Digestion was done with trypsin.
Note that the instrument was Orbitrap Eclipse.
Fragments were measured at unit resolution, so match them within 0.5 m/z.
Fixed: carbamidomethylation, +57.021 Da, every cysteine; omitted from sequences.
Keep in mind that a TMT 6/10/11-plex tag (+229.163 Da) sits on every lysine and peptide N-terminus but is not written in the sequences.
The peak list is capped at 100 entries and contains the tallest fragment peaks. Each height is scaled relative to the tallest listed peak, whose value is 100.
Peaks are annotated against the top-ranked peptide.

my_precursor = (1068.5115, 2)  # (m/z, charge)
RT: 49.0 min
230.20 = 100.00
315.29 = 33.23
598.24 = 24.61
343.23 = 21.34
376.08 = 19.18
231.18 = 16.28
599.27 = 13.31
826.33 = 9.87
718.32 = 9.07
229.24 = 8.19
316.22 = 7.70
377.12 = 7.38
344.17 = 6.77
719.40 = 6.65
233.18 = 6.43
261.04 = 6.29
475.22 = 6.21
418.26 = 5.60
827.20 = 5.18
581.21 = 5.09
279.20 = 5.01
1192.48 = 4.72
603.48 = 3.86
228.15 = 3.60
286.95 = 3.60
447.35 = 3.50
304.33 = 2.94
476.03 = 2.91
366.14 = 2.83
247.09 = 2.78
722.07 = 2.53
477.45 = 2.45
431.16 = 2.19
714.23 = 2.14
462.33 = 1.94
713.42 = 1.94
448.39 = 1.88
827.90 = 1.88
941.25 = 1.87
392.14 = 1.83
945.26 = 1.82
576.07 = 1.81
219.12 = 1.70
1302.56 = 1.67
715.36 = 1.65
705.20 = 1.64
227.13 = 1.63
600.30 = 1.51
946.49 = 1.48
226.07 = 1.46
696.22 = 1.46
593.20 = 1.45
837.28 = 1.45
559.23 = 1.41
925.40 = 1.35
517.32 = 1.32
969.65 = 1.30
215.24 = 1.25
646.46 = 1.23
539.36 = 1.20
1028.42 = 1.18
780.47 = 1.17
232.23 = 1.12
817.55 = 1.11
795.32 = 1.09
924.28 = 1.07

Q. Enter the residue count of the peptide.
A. 15 residues.

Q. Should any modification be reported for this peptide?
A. The answer is no.

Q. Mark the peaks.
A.
- 315.29: a1
- 598.24: y4
- 343.23: b1
- 826.33: y6
- 718.32: b4
- 418.26: y3-NH3
- 827.20: y6 13C
- 581.21: y4-NH3
- 603.48: b3
- 304.33: y2

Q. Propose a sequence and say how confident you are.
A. IPYDVQYSDIDYMER, 99%

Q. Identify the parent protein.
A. Sucrase-isomaltase, intestinal (Mgam, A0A571BF69), residues 1245 to 1259.